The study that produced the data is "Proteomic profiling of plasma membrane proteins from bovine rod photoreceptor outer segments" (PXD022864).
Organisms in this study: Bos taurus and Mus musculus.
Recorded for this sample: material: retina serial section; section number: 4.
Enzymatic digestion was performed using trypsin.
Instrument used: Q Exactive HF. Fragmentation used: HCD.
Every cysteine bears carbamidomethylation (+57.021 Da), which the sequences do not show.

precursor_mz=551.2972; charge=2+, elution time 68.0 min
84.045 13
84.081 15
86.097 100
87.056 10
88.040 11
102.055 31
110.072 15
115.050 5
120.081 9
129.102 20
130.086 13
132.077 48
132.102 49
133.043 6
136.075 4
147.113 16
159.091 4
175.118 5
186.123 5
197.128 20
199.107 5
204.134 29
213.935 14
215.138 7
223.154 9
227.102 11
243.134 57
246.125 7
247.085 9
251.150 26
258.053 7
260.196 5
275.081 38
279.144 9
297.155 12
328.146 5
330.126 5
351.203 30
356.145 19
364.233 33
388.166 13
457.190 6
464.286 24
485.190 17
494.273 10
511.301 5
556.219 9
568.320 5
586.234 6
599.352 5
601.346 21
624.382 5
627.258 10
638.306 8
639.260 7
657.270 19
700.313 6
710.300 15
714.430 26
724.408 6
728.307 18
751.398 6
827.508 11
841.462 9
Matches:
1. NCILHLFGK - 0.99
Modifications: only the fixed ones
Error: -0.2 ppm
Share of listed intensity explained: 48%
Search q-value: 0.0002
Organism: Mus musculus
Measured neutral mass: 1100.580 Da
Interpreted peaks: 147.113 = y_1, 204.134 = y_2, 351.203 = y_3, 464.286 = y_4, 601.346 = y_5, 714.430 = y_6, 827.508 = y_7, 494.273 = y_8++, 275.081 = b_2, 388.166 = b_3, 638.306 = b_5, 751.398 = b_6, 129.102 = y_1-H2O, 130.086 = y_1-NH3, 186.123 = y_2-H2O, 258.053 = b_2-NH3, 87.056 = a_1, 247.085 = a_2, 364.233 = int(ILH), 511.301 = int(LHLF), 84.081 = imm K-NH3, 86.097 = imm L/I, 110.072 = imm H, 120.081 = imm F, 133.043 = imm C(cam)